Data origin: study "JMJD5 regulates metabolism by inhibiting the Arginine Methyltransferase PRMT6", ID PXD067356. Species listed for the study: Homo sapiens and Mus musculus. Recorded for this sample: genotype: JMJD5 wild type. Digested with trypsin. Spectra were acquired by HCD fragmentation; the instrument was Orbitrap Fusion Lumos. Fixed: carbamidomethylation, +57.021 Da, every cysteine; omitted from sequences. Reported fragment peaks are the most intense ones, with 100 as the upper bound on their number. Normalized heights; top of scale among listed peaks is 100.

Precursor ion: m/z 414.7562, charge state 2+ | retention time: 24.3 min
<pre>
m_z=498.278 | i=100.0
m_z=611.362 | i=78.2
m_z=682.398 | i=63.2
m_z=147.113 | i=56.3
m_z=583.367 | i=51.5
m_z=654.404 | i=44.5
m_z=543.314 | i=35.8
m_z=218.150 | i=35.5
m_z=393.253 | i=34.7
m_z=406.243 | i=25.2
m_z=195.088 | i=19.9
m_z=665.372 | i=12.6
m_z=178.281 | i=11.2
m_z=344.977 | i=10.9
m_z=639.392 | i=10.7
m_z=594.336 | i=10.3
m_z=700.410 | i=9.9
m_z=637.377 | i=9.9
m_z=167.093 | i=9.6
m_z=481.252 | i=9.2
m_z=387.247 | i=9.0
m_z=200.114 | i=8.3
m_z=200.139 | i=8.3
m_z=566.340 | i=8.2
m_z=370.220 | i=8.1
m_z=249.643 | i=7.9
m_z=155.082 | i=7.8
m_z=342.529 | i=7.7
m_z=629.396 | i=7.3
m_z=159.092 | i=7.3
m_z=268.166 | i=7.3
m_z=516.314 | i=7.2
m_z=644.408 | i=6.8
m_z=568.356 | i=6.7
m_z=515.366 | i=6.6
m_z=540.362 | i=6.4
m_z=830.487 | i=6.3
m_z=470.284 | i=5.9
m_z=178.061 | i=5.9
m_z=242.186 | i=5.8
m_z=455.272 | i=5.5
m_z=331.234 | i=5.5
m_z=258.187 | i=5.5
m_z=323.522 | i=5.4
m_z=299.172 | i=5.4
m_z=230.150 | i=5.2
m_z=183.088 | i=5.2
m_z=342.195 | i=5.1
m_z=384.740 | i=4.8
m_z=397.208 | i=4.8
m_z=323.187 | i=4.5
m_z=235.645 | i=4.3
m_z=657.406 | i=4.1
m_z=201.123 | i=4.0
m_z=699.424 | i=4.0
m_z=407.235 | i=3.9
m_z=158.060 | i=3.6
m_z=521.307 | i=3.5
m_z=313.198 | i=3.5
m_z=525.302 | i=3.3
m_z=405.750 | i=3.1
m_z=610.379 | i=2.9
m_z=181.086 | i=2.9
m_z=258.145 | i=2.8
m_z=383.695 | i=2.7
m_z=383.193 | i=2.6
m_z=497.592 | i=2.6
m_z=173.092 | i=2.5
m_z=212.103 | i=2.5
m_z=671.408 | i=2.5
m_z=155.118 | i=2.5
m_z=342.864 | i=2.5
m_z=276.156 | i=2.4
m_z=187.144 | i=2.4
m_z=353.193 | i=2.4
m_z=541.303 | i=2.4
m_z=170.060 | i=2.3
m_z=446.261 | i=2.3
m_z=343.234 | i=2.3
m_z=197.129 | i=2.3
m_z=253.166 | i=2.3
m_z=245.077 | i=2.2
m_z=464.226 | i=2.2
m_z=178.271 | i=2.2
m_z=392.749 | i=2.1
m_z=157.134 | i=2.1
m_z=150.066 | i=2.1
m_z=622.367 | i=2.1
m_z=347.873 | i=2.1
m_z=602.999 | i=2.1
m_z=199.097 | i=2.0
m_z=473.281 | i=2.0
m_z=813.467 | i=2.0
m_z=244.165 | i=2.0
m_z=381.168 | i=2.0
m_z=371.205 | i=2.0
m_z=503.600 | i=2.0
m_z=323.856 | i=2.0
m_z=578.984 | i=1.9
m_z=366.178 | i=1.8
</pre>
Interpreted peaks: 147.113 -> y1 +K | 218.150 -> y2 +A | 331.234 -> y3 +L | 230.150 -> y4(2+) +Q | 516.314 -> y5 +G | 629.396 -> y6 +L | 200.114 -> b1 +(carb)-R | 313.198 -> b2 +L | 370.220 -> b3 +G | 498.278 -> b4 +Q | 249.643 -> b4(2+) | 611.362 -> b5 +L | 682.398 -> b6 +A | 200.139 -> y2-H2O | 201.123 -> y2-NH3 | 353.193 -> b3-NH3 | 481.252 -> b4-NH3 | 594.336 -> b5-NH3 | 665.372 -> b6-NH3 | 470.284 -> a4 | 583.367 -> a5 | 654.404 -> a6 | 405.750 -> precursor-H2O(2+) | 406.243 -> precursor-NH3(2+) | 299.172 -> internal LGQ
Best match: (carb)-RLGQLAK - 0.90
Elemental formula: C35H65N13O10
Theoretical neutral mass: 827.4977 Da
Matched intensity: 59%
Bond coverage: 6 of 6
Order not fixed by the main ion series: none